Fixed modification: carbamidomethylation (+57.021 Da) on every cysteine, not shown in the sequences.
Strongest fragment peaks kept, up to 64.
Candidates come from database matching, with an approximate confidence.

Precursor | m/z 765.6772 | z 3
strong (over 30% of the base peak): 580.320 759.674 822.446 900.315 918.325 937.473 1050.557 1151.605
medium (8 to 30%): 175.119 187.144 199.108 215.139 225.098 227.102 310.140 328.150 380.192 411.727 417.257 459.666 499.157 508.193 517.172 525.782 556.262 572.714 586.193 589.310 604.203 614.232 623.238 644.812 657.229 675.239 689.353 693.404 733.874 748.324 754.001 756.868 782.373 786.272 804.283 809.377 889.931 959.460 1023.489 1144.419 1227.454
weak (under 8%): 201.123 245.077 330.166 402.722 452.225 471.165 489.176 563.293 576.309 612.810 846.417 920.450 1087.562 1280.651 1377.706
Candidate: EM(+31.99)SHSAENPETLDEIYNRK (0.85)
Modifications: dioxidation on M2
Chemical formula: C94H147N27O38S
Calculated monoisotopic mass: 2294.0121 Da
Error: -1.0 ppm
Intensity explained: 83%
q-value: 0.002
Protein: Serine-protein kinase ATM (ATM, Q13315)
Precursor neutral mass: 2294.010 Da
Residues whose order the peaks leave open: E1-H4, N17-K19
What each peak is: y3 = 417.26 | y4 = 580.32 | y5 = 693.40 | y6 = 822.45 | y6^2+ = 411.73 | y7 = 937.47 | y8 = 1050.56 | y8^2+ = 525.78 | y9 = 1151.61 | y9^2+ = 576.31 | y10 = 1280.65 | y11 = 1377.71 | y11^2+ = 689.35 | y14^2+ = 846.42 | y15^2+ = 889.93 | b4 = 517.17 | b5 = 604.20 | b6 = 675.24 | b7 = 804.28 | b8 = 918.33 | b8^2+ = 459.67 | b9^2+ = 508.19 | b10 = 1144.42 | b10^2+ = 572.71 | b11^2+ = 623.24 | y4-17 = 563.29 | y6-18^2+ = 402.72 | y7-17 = 920.45 | b4-18 = 499.16 | b5-18 = 586.19 | b6-18 = 657.23 | b7-18 = 786.27 | b8-18 = 900.32 | b11-18 = 1227.45 | b11-18^2+ = 614.23 | a4 = 489.18 | parent-18^3+ = 759.67 | int TL-28 = 187.14 | int PE-28 = 199.11 | int TL = 215.14 | int SH = 225.10 | int PE = 227.10 | int DE = 245.08 | int PET-18 = 310.14 | int PET = 328.15 | int TLD = 330.17 | int PETLD = 556.26

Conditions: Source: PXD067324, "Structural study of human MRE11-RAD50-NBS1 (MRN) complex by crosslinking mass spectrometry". The material is from Homo sapiens. Sample conditions: material: purified recombinant MRN complex with ATM and DNA; strain: Expi293F (expression host); treatment: BS3 crosslinking with 80 bp dsDNA, ATP and ATM; extract: in-gel trypsin digest. The protease here was trypsin. Data acquired on Orbitrap Exploris 480. Fragments with a clear isotope pattern were recalculated as singly charged ions.